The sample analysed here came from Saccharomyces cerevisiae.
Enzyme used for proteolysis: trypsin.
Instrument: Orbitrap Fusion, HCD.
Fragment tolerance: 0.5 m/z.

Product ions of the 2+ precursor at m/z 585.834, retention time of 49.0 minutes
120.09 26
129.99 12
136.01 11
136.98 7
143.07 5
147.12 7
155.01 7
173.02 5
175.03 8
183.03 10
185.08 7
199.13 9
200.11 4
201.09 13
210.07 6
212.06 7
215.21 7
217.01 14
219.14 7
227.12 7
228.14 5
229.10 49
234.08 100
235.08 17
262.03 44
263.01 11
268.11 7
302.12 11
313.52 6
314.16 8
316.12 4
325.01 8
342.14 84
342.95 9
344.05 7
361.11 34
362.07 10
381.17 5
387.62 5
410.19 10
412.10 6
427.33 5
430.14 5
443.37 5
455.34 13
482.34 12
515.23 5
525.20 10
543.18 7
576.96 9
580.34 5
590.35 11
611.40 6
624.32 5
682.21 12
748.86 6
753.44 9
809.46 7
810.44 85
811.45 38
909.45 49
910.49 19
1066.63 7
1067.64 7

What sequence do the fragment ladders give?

The precursor at m/z 585.834, charge 2+, has a neutral mass of 1169.653 Da.

The y series goes from the C-terminus, and its starting value is water plus a proton (19.018):
y(n) 155.01: +135.99 = a stretch of undetermined residues
y(n) 268.11: +113.10 = L/I
y(n) 381.17: +113.06 = L/I
y(n) 482.34: +101.17 = T
y(n) 611.40: +129.06 = E
y(n) 682.21: +70.81 = A
y(n) 753.44: +71.23 = A
y(n) 810.44: +57.00 = G
y(n) 909.45: +99.01 = V
Delta mass, final y ion to intact peptide (MH+): 261.21 = a mass that would fit C(+57.02) + T, or F + N, or M(+15.99) + N

Series: b; read from: N-terminus; start: a proton (1.007):
b2 262.03: +261.02 = a mass that would fit C(+57.02) + T, or F + N, or M(+15.99) + N
b3 361.11: +99.08 = V

Putting the steps together: {261.02}VGAAETLL{135.99}. This is not a full sequence. L = Leu or Ile.

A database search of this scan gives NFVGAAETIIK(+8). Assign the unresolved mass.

261.02 = NF (calculated 261.111)
135.99 = K(+8) (calculated 136.109)
Peptide mass: 1169.654 Da (calculated).

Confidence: confident
Peak labels:
- 120.09: imm(F)
- 155.01: y1
- 234.08: a2
- 262.03: b2
- 268.11: y2
- 342.14: y6++
- 361.11: b3
- 362.07: b3 M+1
- 381.17: y3
- 455.34: y9++
- 482.34: y4
- 543.18: b6-NH3
- 576.96: precursor-H2O++
- 611.40: y5
- 682.21: y6
- 753.44: y7
- 810.44: y8
- 811.45: y8 M+1
- 909.45: y9
- 910.49: y9 M+1